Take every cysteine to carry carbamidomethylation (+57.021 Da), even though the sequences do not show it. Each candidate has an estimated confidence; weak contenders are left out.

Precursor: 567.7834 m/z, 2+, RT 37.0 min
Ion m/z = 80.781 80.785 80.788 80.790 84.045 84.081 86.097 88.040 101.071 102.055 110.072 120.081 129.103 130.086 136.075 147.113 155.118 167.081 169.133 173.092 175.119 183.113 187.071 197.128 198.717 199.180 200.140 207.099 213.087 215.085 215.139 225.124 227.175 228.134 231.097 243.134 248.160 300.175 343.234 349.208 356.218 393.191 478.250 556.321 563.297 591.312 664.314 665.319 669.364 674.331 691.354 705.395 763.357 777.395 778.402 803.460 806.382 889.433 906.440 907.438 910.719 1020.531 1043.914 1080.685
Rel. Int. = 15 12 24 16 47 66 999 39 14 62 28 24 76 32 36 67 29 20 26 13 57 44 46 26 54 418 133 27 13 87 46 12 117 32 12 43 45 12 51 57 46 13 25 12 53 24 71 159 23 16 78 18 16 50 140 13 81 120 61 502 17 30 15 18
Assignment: NLTDQGIMSR [99%]
PTMs: none
Calculated monoisotopic mass: 1133.5499 Da
Precursor error: +2.1 ppm
Share of listed intensity explained: 47%
Cleavages seen: 6 of 9
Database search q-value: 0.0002
Species: Schistosoma mansoni
Peak assignments:
| m/z | ion |
|---|---|
| 84.045 | Imm-Q-NH3 |
| 86.097 | Imm-L/I |
| 88.040 | Imm-D |
| 101.071 | Imm-Q |
| 175.119 | y(1) |
| 197.128 | int. LT-H2O |
| 200.140 | a(2) |
| 215.139 | int. LT |
| 228.134 | b(2) |
| 393.191 | y(3) |
| 563.297 | y(5) |
| 674.331 | y(6)-NH3 |
| 691.354 | y(6) |
| 806.382 | y(7) |
| 907.438 | y(8) |
Looks chimeric with: IIELGEETTK (2+), giving y(1) 147.113, b(2) 227.175, y(2) 248.160, y(3) 349.208, b(3) 356.218, y(4) 478.250, y(6) 664.314, y(7) 777.395, y(8) 906.440

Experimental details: The material is from Schistosoma mansoni. The sample: material: esophageal fragment; time: adult, 45 days after mouse infection. Peptides were generated by digestion with trypsin.